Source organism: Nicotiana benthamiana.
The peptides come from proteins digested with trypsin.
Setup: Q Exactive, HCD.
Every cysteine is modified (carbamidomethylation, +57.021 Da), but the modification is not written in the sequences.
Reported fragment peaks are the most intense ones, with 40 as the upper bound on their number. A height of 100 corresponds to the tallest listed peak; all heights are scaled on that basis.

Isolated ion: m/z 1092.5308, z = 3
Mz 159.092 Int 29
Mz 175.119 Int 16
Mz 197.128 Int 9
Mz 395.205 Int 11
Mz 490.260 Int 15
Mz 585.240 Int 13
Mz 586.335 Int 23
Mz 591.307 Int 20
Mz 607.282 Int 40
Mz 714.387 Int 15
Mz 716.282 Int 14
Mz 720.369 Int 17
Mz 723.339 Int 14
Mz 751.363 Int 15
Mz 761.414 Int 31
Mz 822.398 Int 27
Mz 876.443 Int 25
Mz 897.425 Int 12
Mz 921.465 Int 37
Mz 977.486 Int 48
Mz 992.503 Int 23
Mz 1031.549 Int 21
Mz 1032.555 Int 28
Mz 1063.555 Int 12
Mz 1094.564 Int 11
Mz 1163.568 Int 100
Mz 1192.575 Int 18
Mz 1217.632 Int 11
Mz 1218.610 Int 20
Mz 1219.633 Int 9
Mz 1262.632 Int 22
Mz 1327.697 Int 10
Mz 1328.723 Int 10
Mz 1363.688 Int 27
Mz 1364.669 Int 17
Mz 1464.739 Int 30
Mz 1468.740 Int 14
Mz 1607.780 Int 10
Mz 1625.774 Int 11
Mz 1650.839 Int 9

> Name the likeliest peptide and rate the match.
1) VPPEEAGAAVAAESSTGTWTTVWTDGLTSLDR - 0.98

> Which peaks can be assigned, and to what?
imm(W): 159.092
y1: 175.119
b2: 197.128
y4: 490.260
y5: 591.307
b8: 751.363
y7: 761.414
b9: 822.398
y8: 876.443
b10: 921.465
y9: 977.486
b11: 992.503
b12: 1063.555
y10: 1163.568
b13: 1192.575
y11: 1262.632
y12: 1363.688
y13: 1464.739
b18-H2O: 1607.780
b18: 1625.774
y14: 1650.839